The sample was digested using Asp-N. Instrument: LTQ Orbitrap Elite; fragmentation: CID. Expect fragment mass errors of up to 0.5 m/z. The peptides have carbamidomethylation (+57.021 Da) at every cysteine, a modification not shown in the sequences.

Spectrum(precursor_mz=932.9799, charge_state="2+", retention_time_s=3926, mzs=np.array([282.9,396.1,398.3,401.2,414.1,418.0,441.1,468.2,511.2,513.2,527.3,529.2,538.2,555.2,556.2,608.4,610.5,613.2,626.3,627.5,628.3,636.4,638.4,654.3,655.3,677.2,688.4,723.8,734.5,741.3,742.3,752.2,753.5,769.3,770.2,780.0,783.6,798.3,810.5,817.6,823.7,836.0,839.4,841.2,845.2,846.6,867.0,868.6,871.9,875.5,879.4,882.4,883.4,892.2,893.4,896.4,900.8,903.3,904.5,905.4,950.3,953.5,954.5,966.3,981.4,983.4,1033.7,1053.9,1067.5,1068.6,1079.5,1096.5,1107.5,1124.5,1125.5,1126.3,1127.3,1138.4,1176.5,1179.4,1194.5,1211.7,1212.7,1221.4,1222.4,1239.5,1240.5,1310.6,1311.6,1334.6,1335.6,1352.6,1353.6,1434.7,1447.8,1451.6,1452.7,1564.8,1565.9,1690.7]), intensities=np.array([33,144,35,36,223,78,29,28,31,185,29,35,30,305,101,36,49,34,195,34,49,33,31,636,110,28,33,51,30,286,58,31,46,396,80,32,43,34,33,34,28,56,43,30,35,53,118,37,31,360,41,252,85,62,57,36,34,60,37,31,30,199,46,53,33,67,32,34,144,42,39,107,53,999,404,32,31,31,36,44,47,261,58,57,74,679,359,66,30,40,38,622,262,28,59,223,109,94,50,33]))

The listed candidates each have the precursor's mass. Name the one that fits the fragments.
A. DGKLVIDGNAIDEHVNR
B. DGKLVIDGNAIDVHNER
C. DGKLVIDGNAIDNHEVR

B, that is, DGKLVIDGNAIDVHNER.

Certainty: 0.99
Fragment annotation: y3 at 418.0 | y4 at 555.2 | y5 at 654.3 | y6 at 769.3 | y7 at 882.4 | y8 at 953.5 | y9 at 1067.5 | y10 at 1124.5 | y11 at 1239.5 | y12 at 1352.6 | y13 at 1451.6 | y14 at 1564.8 | y16++ at 875.5 | b4 at 414.1 | b5 at 513.2 | b6 at 626.3 | b7 at 741.3 | b8 at 798.3 | b10 at 983.4 | b11 at 1096.5 | b12 at 1211.7 | b13 at 1310.6 | b14 at 1447.8 | b16 at 1690.7 | y4-NH3 at 538.2 | y6-NH3 at 752.2 | y10-NH3 at 1107.5 | y11-H2O at 1221.4 | y11-NH3 at 1222.4 | y12-H2O at 1334.6 | y13-NH3 at 1434.7 | b4-H2O at 396.1 | b6-H2O at 608.4 | b11-NH3 at 1079.5 | b12-NH3 at 1194.5 | y4 iso1 at 556.2 | b6 iso1 at 627.5 | y5 iso1 at 655.3 | b7 iso1 at 742.3 | y6 iso1 at 770.2 | y7 iso1 at 883.4 | y8 iso1 at 954.5 | y10 iso1 at 1125.5 | b12 iso1 at 1212.7 | y11 iso1 at 1240.5 | b13 iso1 at 1311.6 | y12 iso1 at 1353.6 | y13 iso1 at 1452.7 | y14 iso1 at 1565.9